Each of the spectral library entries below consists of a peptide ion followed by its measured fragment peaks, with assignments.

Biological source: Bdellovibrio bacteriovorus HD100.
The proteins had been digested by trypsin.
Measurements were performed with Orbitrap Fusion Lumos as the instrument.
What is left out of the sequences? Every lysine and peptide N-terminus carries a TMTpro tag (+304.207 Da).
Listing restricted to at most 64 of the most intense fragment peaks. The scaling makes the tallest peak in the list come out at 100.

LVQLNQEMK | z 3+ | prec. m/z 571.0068
110.071  22
214.097  20
226.082  6
226.822  33
228.134  7
230.170  7
237.134  5
243.108  4
252.076  16
253.093  5
259.186  4
303.682  9
305.214  15 = tag ion
321.154  6
323.216  10
338.182  100
356.193  3 = internal QLN
377.216  5
381.661  23
388.288  9
390.303  11 = a1
411.229  6 = y4-H2O++
418.298  58 = b1
425.140  16
431.196  3
451.319  63 = y1
452.283  13
459.737  3
489.370  6 = a2
500.809  6
508.303  8
509.303  68
510.229  21
517.366  66 = b2
538.664  24
582.360  49 = y2
617.430  5 = a3
625.257  29
628.413  5
645.424  79 = b3
673.446  11
688.349  5
693.392  6 = y3-H2O
700.949  17
711.401  18 = y3
725.427  23
729.937  7
730.433  8
752.421  8
753.424  59
758.507  20 = b4
762.316  48
822.434  7 = y4-NH3
824.497  14
839.462  4 = y4
851.497  4
852.492  32
861.384  27
872.550  9 = b5
913.582  5
951.562  9
960.451  8
1204.575  4
1261.588  7
Confidence: 99%

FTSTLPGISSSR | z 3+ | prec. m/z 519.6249
207.642  22
221.639  19
226.815  6
226.830  4
230.170  2
264.184  4
278.182  10
299.061  11
300.061  15
305.213  15 = tag ion
312.165  6
329.192  16
344.975  3
345.975  5
352.189  5 = y7++
360.028  4
388.287  6
414.277  21
416.036  5
428.261  5
436.214  5 = y4
442.272  100
452.281  6 = b1
487.326  8
487.828  9
527.362  3
544.840  4
549.298  3 = y5
551.796  2
552.295  3
553.328  3 = b2
555.356  16
565.365  4
606.319  10 = y6
616.361  3
618.373  4
618.873  6
622.347  4 = b3-H2O
640.361  4 = b3
654.424  3
680.362  4
683.396  2
703.370  19 = y7
711.403  13
711.906  18
723.398  8 = b4-H2O
741.408  8 = b4
761.438  6
812.508  2
818.527  3
819.529  3
994.550  2
1074.604  2
1075.605  2
1080.623  2
1260.669  5
1261.669  8
1264.682  3
1265.681  5
1266.682  7
1360.739  2
1361.745  2
1364.753  2
1366.751  3
Confidence: 99%

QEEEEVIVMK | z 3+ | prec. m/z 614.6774
110.071  8
200.103  11
226.082  4
226.818  14
230.170  12
239.114  4
240.097  5
243.108  4
257.125  4
273.681  6
302.193  8
305.214  18 = tag ion
311.135  3
323.224  5
337.115  4
344.737  8
358.735  7
388.288  17
390.304  7
394.253  6
410.705  4
418.298  24
433.273  5 = b1
450.316  5
451.320  100 = y1
455.259  4
468.769  3
471.255  3
510.775  4
519.289  4
522.310  5
546.356  23
562.315  6 = b2
566.347  7
582.360  22 = y2
598.388  43
603.378  100
608.327  9
651.845  7
652.346  10
681.428  14 = y3
685.419  31
688.467  25
691.358  9 = b3
716.462  70
759.505  4
781.449  4
782.437  11
787.499  47
794.515  3 = y4
799.463  24
804.521  4
815.462  3
820.399  13 = b4
887.564  4
893.470  4
910.495  7
915.558  17
927.520  6
949.442  33 = b5
1048.512  14 = b6
1071.621  3
1072.621  5
1161.602  3 = b7
Confidence: 99%

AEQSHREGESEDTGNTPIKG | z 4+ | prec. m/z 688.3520
183.149  19 = internal PI-CO
211.143  7 = internal PI
216.097  5 = internal QS
217.081  3 = internal ES
226.822  20
230.170  5
273.119  3 = internal TGN
305.214  13 = tag ion
322.226  8
347.165  2
359.742  32 = y4++
372.751  4
376.251  5 = b1
388.287  19
401.261  4 = y5-H2O++
405.314  2
410.265  6 = y5++
443.554  2 = b9+++
458.282  3 = y6-H2O++
461.303  10
472.564  2 = b10+++
472.899  2 = b10+++ 13C
505.293  8 = b2
508.340  100 = y2
515.581  7 = b11+++
553.921  33 = b12+++
574.387  8
581.600  19
587.604  11 = b13+++
600.940  9
621.424  32 = y3
638.955  9
643.444  11 = internal PIK
644.961  10
657.630  9
664.827  18 = b9++
695.986  8
708.342  6 = b10++
717.478  4
718.476  100 = y4
758.870  5
772.864  23 = b11++
821.374  8 = b12-H2O++
830.378  66 = b12++
871.899  9 = b13-H2O++
880.900  11 = b13++
887.407  7
895.412  6
900.407  9 = b14-H2O++
909.413  32 = b14++
966.434  53 = b15++
986.448  9
994.952  10
1002.958  6
1007.956  9 = b16-H2O++
1016.962  6 = b16++
1503.628  2
1504.630  3
1505.630  3
1661.705  2
1770.722  3
1776.746  3
1777.749  4
1832.765  2
Confidence: 99%

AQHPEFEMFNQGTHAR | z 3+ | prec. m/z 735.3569
110.071  30 = imm H
226.822  78
227.102  32 = internal PE
230.170  7
235.119  6 = internal HP
246.156  6 = y2
272.172  7
276.167  8
305.215  7 = tag ion
307.191  12
321.188  27 = b3++
348.257  5 = a1
366.188  6 = y3-NH3
374.170  18 = internal PEF
376.250  25 = b1
383.215  9 = y3
393.278  9
420.237  33
434.235  55 = b5++
451.319  7
476.316  12 = a2
493.772  17
503.212  20 = internal PEFE
503.308  6
504.309  100 = b2
507.768  25 = b6++
541.282  22 = y5
558.295  9
572.290  65 = b7++
580.368  6
613.373  47 = a3
635.314  8
637.814  11 = b8++
640.368  6
641.368  85 = b3
652.320  5 = y6-NH3
669.347  15 = y6
713.738  6
766.365  8 = y7-NH3
782.355  13 = y13++
783.383  37 = y7
841.880  5 = y14-H2O++
888.515  6
913.429  6 = y8-NH3
930.452  46 = y8
993.038  5
1021.975  6
1023.969  6
1025.476  6
1044.474  8 = y9-NH3
1061.493  42 = y9
1172.523  5 = y10-H2O
1190.534  33 = y10
1191.553  6
1307.741  12
1308.740  13
1310.743  7
1312.751  12
1320.566  6 = y11-NH3
1337.600  43 = y11
1448.633  7 = y12-H2O
1466.651  15 = y12
1546.679  8 = y13-NH3
1563.703  42 = y13
Confidence: 99%